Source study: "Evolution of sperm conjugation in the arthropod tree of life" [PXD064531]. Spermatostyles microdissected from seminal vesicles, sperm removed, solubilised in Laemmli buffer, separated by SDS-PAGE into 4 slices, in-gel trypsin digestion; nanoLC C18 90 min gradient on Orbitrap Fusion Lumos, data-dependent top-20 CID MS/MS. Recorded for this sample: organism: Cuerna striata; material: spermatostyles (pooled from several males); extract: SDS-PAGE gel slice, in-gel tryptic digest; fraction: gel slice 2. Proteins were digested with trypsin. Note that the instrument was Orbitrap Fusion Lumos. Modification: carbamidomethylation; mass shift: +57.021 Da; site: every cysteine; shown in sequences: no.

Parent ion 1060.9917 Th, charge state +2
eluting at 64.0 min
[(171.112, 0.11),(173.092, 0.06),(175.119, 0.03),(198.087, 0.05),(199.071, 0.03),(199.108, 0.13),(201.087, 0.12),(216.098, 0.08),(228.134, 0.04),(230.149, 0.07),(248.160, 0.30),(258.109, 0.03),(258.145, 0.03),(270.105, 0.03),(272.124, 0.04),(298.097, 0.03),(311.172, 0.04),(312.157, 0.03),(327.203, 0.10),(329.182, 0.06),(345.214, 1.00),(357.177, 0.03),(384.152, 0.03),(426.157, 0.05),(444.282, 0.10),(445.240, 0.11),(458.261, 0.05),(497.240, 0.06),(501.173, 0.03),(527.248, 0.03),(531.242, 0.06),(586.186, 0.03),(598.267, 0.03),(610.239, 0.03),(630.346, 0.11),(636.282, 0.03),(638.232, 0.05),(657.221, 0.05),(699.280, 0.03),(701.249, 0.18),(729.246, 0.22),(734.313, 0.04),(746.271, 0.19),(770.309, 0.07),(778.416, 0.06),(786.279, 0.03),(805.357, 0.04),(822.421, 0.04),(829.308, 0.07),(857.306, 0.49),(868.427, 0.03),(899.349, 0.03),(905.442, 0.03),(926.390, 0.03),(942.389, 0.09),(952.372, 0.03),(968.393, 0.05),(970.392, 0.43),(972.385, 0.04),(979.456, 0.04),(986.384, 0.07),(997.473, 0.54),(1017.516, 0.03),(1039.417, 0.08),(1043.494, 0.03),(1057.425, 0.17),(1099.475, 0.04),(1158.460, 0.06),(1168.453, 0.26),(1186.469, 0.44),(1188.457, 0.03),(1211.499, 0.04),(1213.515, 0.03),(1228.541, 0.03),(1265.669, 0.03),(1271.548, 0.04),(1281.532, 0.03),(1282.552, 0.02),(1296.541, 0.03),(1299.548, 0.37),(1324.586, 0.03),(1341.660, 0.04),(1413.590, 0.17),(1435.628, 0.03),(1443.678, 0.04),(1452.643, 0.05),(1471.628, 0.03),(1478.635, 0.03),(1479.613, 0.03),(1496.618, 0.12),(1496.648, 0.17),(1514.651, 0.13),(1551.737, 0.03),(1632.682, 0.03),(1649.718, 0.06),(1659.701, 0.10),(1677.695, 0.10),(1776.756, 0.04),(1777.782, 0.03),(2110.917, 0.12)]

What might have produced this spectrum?
AEACCHQLSELNTYVPTK (high, 99%)

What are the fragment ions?
- 345.214: y_3
- 857.306: b_7
- 1186.469: b_10
- 970.392: b_8
- 1299.548: b_11
- 248.160: y_2
- 1168.453: b_10-H2O
- 729.246: b_6
- 701.249: a_6
- 1413.590: b_12
- 1057.425: b_9
- 1514.651: b_13
- 199.108: int(PT)
- 201.087: b_2
- 1496.618: b_13-H2O
- 171.112: int(PT-CO)
- 327.203: y_3-H2O
- 1677.695: b_14
- 444.282: y_4
- 1659.701: b_14-H2O
- 942.389: a_8
- 216.098: int(NT)
- 1039.417: b_9-H2O
- 230.149: y_2-H2O
- 829.308: a_7
- 1158.460: a_10
- 329.182: int(QLS)
- 173.092: a_2
- 198.087: int(NT-H2O)
- 426.157: int(CHQ)
- 272.124: b_3
- 311.172: int(QLS-H2O)
- 1271.548: a_11
- 1776.756: b_15
- 228.134: int(LN)
- 357.177: int(ELN)
- 298.097: int(CH)
- 586.186: int(CCHQ)
- 1281.532: b_11-H2O
- 952.372: b_8-H2O